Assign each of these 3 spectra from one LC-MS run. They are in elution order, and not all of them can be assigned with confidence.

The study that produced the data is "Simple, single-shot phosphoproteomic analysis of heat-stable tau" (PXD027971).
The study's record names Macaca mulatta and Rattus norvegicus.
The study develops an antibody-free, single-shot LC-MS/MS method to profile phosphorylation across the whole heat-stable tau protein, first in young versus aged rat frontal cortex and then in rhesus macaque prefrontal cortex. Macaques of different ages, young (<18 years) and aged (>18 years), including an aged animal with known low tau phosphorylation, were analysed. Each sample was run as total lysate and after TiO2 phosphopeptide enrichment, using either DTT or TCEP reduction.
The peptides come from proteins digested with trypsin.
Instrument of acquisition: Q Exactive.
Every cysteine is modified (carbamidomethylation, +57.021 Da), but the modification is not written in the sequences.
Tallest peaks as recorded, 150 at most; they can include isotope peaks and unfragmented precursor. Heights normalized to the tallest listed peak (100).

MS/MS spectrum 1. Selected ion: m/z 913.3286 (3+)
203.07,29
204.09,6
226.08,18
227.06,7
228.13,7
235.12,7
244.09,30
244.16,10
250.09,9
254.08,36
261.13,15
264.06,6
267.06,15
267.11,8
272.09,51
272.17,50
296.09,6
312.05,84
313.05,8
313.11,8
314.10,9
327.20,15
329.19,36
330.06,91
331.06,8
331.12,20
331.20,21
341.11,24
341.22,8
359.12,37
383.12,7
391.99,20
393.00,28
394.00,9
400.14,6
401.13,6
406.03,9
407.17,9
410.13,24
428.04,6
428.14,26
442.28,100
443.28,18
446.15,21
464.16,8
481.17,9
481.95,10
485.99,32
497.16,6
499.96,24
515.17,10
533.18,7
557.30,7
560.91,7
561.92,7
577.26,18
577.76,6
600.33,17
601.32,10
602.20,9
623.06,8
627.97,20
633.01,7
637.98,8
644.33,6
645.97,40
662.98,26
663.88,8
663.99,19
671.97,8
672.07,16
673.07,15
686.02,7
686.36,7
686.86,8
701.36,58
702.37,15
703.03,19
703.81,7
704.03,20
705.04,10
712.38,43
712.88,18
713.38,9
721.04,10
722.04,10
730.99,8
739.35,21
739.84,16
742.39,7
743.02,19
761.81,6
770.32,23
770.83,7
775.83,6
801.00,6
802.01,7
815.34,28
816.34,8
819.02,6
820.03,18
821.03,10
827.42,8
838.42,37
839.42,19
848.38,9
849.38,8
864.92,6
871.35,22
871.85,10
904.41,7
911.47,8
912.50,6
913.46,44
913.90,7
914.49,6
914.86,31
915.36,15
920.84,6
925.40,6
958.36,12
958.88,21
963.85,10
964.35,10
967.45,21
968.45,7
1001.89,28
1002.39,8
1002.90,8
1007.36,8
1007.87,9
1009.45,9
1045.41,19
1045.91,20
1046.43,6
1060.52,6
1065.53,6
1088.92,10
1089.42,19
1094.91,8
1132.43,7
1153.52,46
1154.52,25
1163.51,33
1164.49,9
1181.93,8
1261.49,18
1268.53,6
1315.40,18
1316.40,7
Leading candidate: DSSSSSSSSSSDS(ph)DSDGEEHGSDIGPR
Confidence in the match: 0.60
Also possible: DSSSSSSSSSSDSDS(ph)DGEEHGSDIGPR - 0.35
Fragment ions (best match): 203.07: b2 | 272.09: b3-H2O | 272.17: y2 | 329.19: y3 | 359.12: b4-H2O | 442.28: y4 | 443.28: y4 M+1 | 446.15: b5-H2O | 464.16: b5 | 533.18: b6-H2O | 557.30: y5 | 577.26: y11²⁺ | 577.76: y11²⁺ M+1 | 644.33: y6 | 701.36: y7 | 770.32: y15-H3PO4²⁺ | 838.42: y8 | 839.42: y8 M+1 | 871.35: y17-H3PO4²⁺ | 871.85: y17-H3PO4²⁺ M+1 | 958.36: y19-H3PO4²⁺ | 963.85: y18²⁺ | 964.35: y18²⁺ M+1 | 967.45: y9 | 968.45: y9 M+1 | 1001.89: y20-H3PO4²⁺ | 1002.39: y20-H3PO4²⁺ M+1 | 1007.36: y19²⁺ | 1007.87: y19²⁺ M+1 | 1045.41: y21-H3PO4²⁺ | 1045.91: y21-H3PO4²⁺ M+1 | 1088.92: y22-H3PO4²⁺ | 1089.42: y22-H3PO4²⁺ M+1 | 1132.43: y23-H3PO4²⁺ | 1153.52: y11 | 1154.52: y11 M+1 | 1268.53: y12

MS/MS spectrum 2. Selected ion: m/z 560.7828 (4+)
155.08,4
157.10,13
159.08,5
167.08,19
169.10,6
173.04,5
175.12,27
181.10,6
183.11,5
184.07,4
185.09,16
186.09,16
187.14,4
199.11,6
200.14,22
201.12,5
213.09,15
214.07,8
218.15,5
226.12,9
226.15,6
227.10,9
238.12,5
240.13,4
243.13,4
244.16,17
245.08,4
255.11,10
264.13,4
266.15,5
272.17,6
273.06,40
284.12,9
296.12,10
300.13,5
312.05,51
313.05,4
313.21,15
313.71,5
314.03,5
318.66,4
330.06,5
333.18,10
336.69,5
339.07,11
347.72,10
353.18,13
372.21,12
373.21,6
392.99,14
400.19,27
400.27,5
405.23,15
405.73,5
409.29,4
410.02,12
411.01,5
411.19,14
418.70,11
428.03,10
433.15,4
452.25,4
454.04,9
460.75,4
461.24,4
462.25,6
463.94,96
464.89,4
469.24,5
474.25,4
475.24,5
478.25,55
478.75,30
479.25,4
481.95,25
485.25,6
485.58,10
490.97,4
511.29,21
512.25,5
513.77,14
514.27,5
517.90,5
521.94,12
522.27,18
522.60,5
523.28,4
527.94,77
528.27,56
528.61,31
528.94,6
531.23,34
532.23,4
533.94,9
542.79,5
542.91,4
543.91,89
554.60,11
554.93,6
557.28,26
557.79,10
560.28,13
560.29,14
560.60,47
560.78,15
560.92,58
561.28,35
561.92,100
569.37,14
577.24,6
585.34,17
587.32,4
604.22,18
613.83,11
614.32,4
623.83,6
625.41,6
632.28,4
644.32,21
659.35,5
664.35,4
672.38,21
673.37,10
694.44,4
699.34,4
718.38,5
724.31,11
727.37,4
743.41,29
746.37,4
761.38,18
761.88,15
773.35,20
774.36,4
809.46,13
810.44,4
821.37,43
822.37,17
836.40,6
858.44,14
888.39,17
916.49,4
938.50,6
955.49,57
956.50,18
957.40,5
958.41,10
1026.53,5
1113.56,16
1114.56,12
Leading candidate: AKPSPAPS(ph)PTISAPDASGPQKR
Confidence in the match: 0.55
Also possible: AKPS(ph)PAPSPTISAPDASGPQKR - 0.40
Fragment ions (best match): 175.12: y1 | 183.11: b2-NH3 | 200.14: b2 | 266.15: internal PAP | 284.12: internal APD | 336.69: y6²⁺ | 353.18: internal PSPA | 372.21: y7²⁺ | 373.21: internal TISA | 433.15: internal PAPS(ph) | 469.24: y9-H2O²⁺ | 478.25: y9²⁺ | 478.75: y9²⁺ M+1 | 513.77: y10²⁺ | 514.27: y10²⁺ M+1 | 557.28: y11²⁺ | 557.79: y11²⁺ M+1 | 560.78: parent⁴⁺ | 585.34: y5 | 613.83: y12²⁺ | 664.35: y13²⁺ | 672.38: y6 | 673.37: y6 M+1 | 743.41: y7 | 836.40: y16-NH3²⁺ | 858.44: y8 | 916.49: b10-H3PO4 | 955.49: y9 | 956.50: y9 M+1 | 1026.53: y10 | 1113.56: y11 | 1114.56: y11 M+1

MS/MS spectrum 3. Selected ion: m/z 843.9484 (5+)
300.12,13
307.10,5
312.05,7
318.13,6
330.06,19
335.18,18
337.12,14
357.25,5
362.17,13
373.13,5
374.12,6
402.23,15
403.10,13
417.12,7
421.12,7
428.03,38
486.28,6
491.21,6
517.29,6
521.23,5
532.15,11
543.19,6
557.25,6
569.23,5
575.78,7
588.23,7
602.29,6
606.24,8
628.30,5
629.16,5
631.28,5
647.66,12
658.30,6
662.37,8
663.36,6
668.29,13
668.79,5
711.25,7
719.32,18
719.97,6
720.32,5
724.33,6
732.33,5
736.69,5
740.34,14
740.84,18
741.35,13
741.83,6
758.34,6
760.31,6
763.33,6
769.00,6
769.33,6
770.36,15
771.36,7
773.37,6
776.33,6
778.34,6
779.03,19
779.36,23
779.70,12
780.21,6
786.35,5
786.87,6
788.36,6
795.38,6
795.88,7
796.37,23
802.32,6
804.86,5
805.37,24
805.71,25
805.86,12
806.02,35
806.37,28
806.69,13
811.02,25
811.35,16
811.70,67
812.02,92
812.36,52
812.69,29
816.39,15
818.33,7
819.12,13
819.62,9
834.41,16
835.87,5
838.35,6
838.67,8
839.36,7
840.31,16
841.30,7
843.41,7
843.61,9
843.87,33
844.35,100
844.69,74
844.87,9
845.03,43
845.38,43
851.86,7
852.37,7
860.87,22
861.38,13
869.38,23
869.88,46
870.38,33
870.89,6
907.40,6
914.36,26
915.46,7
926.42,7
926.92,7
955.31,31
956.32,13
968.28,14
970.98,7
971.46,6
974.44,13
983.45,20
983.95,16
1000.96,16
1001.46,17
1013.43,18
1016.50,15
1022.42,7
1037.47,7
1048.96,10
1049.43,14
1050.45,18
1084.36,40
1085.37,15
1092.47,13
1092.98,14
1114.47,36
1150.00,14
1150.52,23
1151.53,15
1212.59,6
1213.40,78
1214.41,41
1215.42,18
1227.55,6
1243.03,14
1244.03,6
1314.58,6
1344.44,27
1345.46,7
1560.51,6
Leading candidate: DLHDDDEDEEMSETADADSMNIEESNQGSTAGDHLQHK
Confidence in the match: 0.90
Order not fixed by the main ion series: D1-D6, S12-E13, T14-I22, S25-Q27, G28-A31, G32-D33, H34-K38
Fragment ions: 300.12: internal SET-H2O | 318.13: internal SET | 373.13: internal ADAD | 374.12: internal EDE | 575.78: y11²⁺ | 631.28: y12-NH3²⁺ | 662.37: y5 | 711.25: b6 | 740.34: y14²⁺ | 740.84: y14²⁺ M+1 | 741.35: y14²⁺ M+2 | 804.86: y15²⁺ | 816.39: y7-H2O | 834.41: y7 | 840.31: b7 | 860.87: y16-NH3²⁺ | 861.38: y16-NH3²⁺ M+1 | 869.38: y16²⁺ | 869.88: y16²⁺ M+1 | 870.38: y16²⁺ M+2 | 870.89: y16²⁺ M+3 | 955.31: b8 | 974.44: y18-NH3²⁺ | 1084.36: b9 | 1085.37: b9 M+1 | 1213.40: b10 | 1214.41: b10 M+1 | 1215.42: b10 M+2 | 1344.44: b11 | 1560.51: b13